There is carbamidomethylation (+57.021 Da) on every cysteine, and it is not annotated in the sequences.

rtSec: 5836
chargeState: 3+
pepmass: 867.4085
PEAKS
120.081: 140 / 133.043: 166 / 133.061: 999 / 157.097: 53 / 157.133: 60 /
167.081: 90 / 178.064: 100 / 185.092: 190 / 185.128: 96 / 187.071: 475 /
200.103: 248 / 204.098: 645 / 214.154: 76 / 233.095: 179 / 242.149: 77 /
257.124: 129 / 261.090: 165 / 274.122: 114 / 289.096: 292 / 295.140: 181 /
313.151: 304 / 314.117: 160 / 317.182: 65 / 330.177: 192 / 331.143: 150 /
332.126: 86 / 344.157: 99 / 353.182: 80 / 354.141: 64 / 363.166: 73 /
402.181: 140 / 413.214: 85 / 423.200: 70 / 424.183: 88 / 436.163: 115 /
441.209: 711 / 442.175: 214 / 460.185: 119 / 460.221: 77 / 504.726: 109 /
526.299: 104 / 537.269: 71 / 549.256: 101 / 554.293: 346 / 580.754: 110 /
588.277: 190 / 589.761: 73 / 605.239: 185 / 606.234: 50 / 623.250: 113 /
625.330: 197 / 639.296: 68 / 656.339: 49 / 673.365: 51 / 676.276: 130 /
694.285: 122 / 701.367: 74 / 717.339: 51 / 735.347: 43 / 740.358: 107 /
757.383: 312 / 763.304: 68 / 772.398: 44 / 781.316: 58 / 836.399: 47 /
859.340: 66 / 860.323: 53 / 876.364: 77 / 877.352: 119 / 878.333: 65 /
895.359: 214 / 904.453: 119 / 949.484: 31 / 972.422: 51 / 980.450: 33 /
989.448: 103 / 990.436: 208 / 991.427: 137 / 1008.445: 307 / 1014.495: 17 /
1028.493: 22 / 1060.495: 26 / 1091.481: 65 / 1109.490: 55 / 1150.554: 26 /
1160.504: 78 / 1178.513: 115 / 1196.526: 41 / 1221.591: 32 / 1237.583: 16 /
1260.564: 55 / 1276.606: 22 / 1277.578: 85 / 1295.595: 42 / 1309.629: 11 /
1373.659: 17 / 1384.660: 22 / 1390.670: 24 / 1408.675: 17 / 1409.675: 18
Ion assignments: imm(F) (120.081), imm(C(cam)) (133.043), y1 (133.061), internal-PS-CO (157.097), internal-IA-CO (157.133), internal-PS-H2O (167.081), internal-PS (185.092), internal-IA (185.128), y2-NH3 (187.071), internal-AQ (200.103), y2 (204.098), internal-QI-CO (214.154), a2 (233.095), internal-QI (242.149), internal-QQ (257.124), b2 (261.090), internal-LC (274.122), internal-CQ (289.096), internal-PSQ-H2O (295.140), internal-PSQ (313.151), b3-H2O (314.117), y3 (317.182), internal-MAQ (331.143), b3 (332.126), internal-SQQ (344.157), internal-AQY (363.166), internal-LCQ (402.181), internal-CQF (436.163), internal-PSQQ (441.209), b4-H2O (442.175), b4 (460.185), internal-SVLC (460.221), internal-PSQQI (554.293), b5-H2O (605.239), b5 (623.250), internal-PSQQIA (625.330), b6-H2O (676.276), b6 (694.285), y7-NH3 (740.358), y7 (757.383), b7-H2O (763.304), b7 (781.316), b8-H2O (877.352), b8-NH3 (878.333), b8 (895.359), y8 (904.453), a9 (980.450), b9-H2O (990.436), b9 (1008.445), y9-H2O (1014.495), b10-H2O (1091.481), b10 (1109.490), b11-H2O (1178.513), b11 (1196.526), b12-H2O (1277.578), b12 (1295.595), b13-H2O (1390.670), b13 (1408.675), b13 M+1 (1409.675)
Candidate sequences: {"EMAQYASNITSVLCQFPSQQIAN": "99%"}
Modified residues: only the fixed ones
Theoretical neutral mass: 2599.2047 Da
Backbone bonds with an ion: 17 of 22
Observed mass: 2599.204 Da
Specificity: one end was not made by the enzyme
Order not fixed by the main ion series: E1-M2, C14-Q15, P17-Q20

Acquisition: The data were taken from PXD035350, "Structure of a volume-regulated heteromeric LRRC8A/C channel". Species in the dataset: Homo sapiens and Mus musculus. Protein digestion was performed with trypsin. Instrument used: Orbitrap Exploris 480.